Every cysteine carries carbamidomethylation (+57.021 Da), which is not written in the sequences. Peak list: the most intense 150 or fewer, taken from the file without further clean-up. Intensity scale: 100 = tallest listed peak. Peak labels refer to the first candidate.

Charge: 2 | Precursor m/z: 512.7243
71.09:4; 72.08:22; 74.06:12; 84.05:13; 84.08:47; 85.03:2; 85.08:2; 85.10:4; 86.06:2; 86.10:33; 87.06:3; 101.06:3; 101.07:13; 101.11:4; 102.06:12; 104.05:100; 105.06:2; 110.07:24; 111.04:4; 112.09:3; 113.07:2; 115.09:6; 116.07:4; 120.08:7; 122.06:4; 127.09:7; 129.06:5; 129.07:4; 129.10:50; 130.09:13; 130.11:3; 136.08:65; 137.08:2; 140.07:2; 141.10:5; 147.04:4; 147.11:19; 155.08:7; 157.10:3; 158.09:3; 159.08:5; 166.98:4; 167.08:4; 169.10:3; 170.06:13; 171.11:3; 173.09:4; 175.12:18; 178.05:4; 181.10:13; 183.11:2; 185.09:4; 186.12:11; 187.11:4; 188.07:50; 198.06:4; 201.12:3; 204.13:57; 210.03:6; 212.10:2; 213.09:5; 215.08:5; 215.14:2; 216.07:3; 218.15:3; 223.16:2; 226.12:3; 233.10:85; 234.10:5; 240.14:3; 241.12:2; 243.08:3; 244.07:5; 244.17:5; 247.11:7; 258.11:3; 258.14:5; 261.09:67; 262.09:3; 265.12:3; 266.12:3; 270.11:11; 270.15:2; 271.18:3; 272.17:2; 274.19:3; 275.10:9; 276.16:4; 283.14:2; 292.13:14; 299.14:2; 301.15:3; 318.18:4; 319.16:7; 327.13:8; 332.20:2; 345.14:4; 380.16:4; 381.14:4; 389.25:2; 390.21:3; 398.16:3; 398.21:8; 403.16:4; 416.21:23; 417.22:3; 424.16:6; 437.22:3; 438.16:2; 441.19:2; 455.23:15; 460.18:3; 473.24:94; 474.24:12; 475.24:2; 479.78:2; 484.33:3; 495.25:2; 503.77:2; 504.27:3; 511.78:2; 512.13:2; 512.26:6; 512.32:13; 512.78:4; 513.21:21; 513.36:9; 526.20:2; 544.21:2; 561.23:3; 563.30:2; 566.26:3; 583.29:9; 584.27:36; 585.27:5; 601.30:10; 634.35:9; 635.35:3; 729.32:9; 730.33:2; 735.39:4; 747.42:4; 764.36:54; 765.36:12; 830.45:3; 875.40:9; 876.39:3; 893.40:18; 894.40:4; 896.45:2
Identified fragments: 147.11 -> y1 +K | 204.13 -> y2 +G | 319.16 -> y3 +D | 416.21 -> y4 +P | 473.24 -> y5 +G | 601.30 -> y6 +Q | 301.15 -> y6 2+ | 764.36 -> y7 +Y | 893.40 -> y8 +E | 261.09 -> b2 +ME | 424.16 -> b3 +Y | 129.10 -> y1-H2O | 130.09 -> y1-NH3 | 186.12 -> y2-H2O | 187.11 -> y2-NH3 | 455.23 -> y5-H2O | 583.29 -> y6-H2O | 584.27 -> y6-NH3 | 875.40 -> y8-H2O | 243.08 -> b2-H2O | 233.10 -> a2 | 127.09 -> int. GP-CO | 155.08 -> int. GP | 185.09 -> int. PD-CO | 213.09 -> int. PD | 270.11 -> int. GPD | 283.14 -> int. QGP | 292.13 -> int. YQ | 327.13 -> int. GPDG | 84.05 -> E-H2O immonium | 84.08 -> K-NH3 immonium | 101.07 -> Q immonium | 101.11 -> K immonium | 102.06 -> E immonium | 104.05 -> M immonium | 136.08 -> Y immonium | 85.08 -> K-NH3 immonium 13C | 105.06 -> M immonium 13C | 130.11 -> y1-H2O 13C | 137.08 -> Y immonium 13C | 234.10 -> a2 13C | 262.09 -> b2 13C | 417.22 -> y4 13C | 474.24 -> y5 13C | 475.24 -> y5 13C2 | 585.27 -> y6-NH3 13C | 765.36 -> y7 13C | 894.40 -> y8 13C
Leading candidate: MEYQGPDGK - 99%
Mods: none
Molecular formula: C43H65N11O16S
Monoisotopic mass: 1023.4331 Da
Precursor mass error: +0.9 ppm
Matched intensity: 64%
Backbone bonds with an ion: 8 of 8
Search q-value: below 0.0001
Protein's organism: Gibberella zeae
Observed mass: 1023.434 Da

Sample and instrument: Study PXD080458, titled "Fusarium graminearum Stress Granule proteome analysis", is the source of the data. The sample material stems from Fusarium graminearum. The sample: extract: stress granule-enriched fraction. The protein sample was treated with trypsin for digestion. The experiment used Q Exactive as its mass spectrometer.